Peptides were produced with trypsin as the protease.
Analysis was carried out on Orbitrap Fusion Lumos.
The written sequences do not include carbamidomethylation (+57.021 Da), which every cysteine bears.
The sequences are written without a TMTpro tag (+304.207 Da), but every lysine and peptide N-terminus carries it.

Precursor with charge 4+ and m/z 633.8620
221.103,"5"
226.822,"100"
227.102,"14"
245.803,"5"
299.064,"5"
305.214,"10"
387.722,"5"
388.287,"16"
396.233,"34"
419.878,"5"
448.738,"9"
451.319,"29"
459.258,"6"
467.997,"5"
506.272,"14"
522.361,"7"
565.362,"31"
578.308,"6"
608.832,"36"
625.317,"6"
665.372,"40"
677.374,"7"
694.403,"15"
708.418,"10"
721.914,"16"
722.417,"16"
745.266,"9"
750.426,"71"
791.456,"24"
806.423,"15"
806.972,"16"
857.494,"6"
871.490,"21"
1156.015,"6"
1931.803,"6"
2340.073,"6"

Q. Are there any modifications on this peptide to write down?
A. No, there is none to report.

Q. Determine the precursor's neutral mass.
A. First m/z − 1.00728, then × 4: 2531.419 Da.

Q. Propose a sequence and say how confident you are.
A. GGNIRDGIELLGLEPENK, almost certain, 99%

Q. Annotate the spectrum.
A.
227.10  internal-EP
305.21  whole tag
387.72  y(4)-NH3 2+
396.23  y(4) 2+
451.32  y(1)
459.26  b(6) 2+
565.36  y(2)
608.83  b(9) 2+
665.37  b(10) 2+
677.37  y(3)-NH3
694.40  y(3)
721.91  b(11) 2+
722.42  b(11) 2+ isotope
750.43  b(12) 2+
791.46  y(4)
806.97  b(13) 2+
871.49  b(14) 2+

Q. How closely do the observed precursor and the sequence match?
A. The mass error is -0.6 ppm, as the calculated m/z is 633.8624.